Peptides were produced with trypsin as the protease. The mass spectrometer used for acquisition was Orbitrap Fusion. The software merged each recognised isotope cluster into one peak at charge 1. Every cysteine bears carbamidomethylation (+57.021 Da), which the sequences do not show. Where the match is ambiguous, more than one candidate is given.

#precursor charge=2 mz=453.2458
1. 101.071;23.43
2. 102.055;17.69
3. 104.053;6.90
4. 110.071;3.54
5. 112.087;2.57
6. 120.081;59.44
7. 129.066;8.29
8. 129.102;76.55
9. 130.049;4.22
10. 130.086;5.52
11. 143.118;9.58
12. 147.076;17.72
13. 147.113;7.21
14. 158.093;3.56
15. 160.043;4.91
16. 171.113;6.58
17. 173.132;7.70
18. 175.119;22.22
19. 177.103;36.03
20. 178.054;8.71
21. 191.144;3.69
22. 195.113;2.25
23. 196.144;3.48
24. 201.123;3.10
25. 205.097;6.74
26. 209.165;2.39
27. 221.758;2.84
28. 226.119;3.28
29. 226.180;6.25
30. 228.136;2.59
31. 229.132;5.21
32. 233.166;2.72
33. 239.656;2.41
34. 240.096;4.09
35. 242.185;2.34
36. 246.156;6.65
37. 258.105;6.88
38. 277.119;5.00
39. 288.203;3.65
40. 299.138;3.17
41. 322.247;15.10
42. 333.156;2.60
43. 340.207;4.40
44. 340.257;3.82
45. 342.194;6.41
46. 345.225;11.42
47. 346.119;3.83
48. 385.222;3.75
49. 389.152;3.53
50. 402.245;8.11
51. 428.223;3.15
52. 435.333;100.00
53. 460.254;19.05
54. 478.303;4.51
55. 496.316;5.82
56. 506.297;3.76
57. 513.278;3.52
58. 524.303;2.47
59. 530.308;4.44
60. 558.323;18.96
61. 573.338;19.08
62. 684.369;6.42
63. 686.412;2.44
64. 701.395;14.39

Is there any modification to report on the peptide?
None to report.

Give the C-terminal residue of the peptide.
Arginine (R).

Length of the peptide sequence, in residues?
It contains 8 residues.

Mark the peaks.
- 175.119: y1 +R
- 246.156: y2 +A
- 345.225: y3 +V
- 460.254: y4 +D
- 573.338: y5 +L
- 701.395: y6 +Q
- 205.097: b2 +GF
- 333.156: b3 +Q
- 158.093: y1-17
- 229.132: y2-17
- 684.369: y6-17
- 342.194: y6-18^2+
- 177.103: a2
- 101.071: imm Q
- 112.087: imm R-17
- 120.081: imm F

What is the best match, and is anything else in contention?
GFQLDVAR (secure)

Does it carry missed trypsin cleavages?
No, none.